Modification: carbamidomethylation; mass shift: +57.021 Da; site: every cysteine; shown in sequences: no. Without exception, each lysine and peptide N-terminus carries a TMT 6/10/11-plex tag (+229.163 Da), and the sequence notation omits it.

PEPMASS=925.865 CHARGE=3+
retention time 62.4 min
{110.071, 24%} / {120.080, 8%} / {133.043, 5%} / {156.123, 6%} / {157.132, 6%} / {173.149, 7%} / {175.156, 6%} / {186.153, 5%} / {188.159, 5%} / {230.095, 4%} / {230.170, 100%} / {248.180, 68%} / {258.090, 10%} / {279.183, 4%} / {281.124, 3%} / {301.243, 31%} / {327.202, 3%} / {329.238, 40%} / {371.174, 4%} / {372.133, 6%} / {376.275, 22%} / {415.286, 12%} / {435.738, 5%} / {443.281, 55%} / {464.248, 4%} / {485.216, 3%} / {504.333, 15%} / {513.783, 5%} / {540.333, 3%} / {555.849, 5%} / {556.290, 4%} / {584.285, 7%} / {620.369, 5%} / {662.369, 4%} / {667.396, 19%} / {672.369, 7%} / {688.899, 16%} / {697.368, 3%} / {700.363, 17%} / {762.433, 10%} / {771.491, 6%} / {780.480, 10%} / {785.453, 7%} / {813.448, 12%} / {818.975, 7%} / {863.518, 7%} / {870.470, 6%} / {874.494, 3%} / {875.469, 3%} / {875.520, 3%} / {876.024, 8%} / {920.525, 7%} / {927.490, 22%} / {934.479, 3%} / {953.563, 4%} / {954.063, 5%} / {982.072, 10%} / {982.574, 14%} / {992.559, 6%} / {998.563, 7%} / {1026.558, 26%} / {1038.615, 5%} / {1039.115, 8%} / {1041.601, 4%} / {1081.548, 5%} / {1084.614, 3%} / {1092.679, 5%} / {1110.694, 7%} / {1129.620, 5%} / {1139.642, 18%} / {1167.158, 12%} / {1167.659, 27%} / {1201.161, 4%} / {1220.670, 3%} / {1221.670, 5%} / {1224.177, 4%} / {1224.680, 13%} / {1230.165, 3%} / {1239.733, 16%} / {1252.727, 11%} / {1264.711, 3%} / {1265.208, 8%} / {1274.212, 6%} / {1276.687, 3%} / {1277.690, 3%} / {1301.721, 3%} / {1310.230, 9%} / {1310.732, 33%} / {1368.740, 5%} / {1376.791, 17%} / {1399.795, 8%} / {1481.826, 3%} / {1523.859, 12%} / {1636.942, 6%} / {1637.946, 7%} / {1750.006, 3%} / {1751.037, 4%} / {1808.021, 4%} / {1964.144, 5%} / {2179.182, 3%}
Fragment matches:
| m/z | ion |
|---|---|
| 230.170 | whole tag |
| 1167.659 | b18²⁺ |
| 1026.558 | y10 |
| 1139.642 | y11 |
| 1376.791 | b9 |
| 688.899 | b9²⁺ |
| 1523.859 | b10 |
| 1252.727 | y12 |
| 762.433 | b10²⁺ |
| 1399.795 | y13 |
| 120.080 | Imm-F |
| 818.975 | b11²⁺ |
| 1637.946 | b11 13C |
| 1636.942 | b11 |
| 513.783 | y10²⁺ |
| 1750.006 | b12 |
| 875.520 | b12²⁺ |
Sequence: TAKNSSVTEFILAGLTNQPGLR
P(correct): 60%
Observed mass: 2774.573 Da

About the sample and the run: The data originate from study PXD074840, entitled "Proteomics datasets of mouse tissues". Organism(s): Mus musculus. Sample conditions: strain: C57BL/6N; sex: male and female mixed in TMT set. The proteins underwent trypsin digestion. Mass spectrometer: Orbitrap Exploris 240. Fragmentation method: HCD.